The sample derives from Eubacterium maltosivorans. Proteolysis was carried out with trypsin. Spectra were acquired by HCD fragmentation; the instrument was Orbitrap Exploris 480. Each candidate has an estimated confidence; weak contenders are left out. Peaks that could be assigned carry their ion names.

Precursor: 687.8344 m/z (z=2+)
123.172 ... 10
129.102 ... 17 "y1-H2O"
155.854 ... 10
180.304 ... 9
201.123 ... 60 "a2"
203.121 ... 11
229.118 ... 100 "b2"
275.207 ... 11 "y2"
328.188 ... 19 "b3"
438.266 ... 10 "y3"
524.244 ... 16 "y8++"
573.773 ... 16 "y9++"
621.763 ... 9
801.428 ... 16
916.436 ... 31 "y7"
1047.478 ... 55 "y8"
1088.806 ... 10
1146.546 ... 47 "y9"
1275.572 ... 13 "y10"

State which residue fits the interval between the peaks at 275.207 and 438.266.
The spacing of 163.059 matches tyrosine (Y), whose residue mass is 163.063.

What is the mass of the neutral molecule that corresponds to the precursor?
Using (m/z − 1.00728) × 2, the mass is 1373.654 Da.

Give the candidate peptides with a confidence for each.
VEVMDYEAYKK
Conf.: near certain

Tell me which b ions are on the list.
b2 and b3.

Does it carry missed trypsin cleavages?
1 (after K10).

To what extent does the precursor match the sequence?
Error in ppm: +0.4 (calculated m/z 687.8341).

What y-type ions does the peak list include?
y2, y3, y7, y8, y9 and y10.